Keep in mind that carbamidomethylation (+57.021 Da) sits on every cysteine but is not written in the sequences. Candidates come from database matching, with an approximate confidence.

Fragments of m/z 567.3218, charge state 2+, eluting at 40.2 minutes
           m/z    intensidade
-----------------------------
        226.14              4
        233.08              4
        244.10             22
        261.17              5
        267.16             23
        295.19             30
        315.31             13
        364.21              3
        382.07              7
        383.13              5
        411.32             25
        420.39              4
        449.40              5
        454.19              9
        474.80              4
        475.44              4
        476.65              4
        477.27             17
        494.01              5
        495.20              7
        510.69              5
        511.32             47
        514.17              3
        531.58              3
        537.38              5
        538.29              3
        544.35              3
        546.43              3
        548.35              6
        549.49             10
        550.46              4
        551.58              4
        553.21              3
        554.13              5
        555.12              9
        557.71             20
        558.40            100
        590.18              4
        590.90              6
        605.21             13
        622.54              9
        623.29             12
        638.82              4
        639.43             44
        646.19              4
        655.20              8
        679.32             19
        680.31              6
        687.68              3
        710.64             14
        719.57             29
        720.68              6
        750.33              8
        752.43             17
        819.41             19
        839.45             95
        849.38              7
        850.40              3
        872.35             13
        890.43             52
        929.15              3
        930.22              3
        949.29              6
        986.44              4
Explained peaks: 244.10: y2 +PK, 315.31: y3 +A, 511.32: y5 +PV, 639.43: y6 +Q, 752.43: y7 +I, 839.45: y8 +S, 986.44: y9 +F, 295.19: b2 +FF, 382.07: b3 +S, 495.20: b4 +I, 623.29: b5 +Q, 819.41: b7 +PV, 890.43: b8 +A, 226.14: y2-H2O, 411.32: y8-H2O^2, 364.21: b3-H2O, 477.27: b4-H2O, 605.21: b5-H2O, 872.35: b8-H2O, 267.16: a2, 558.40: precursor-H2O^2
Suggested sequence: FFSIQPVAPK, confident
Explained intensity: 67%
Bond coverage: 7 of 9
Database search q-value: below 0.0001
Observed mass: 1132.629 Da
Order taken from the database: P6-V7, P9-K10

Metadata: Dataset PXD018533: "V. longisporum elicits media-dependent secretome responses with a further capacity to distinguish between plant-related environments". The material is from Verticillium longisporum. The sample: strain: Vl43; material: culture supernatant (exoproteome); medium: simulated xylem medium; time: 4 days in test medium after 4 days pre-culture. Enzyme: trypsin. Spectra were recorded on LTQ Orbitrap Velos using CID fragmentation. Expect fragment mass errors of up to 0.5 m/z.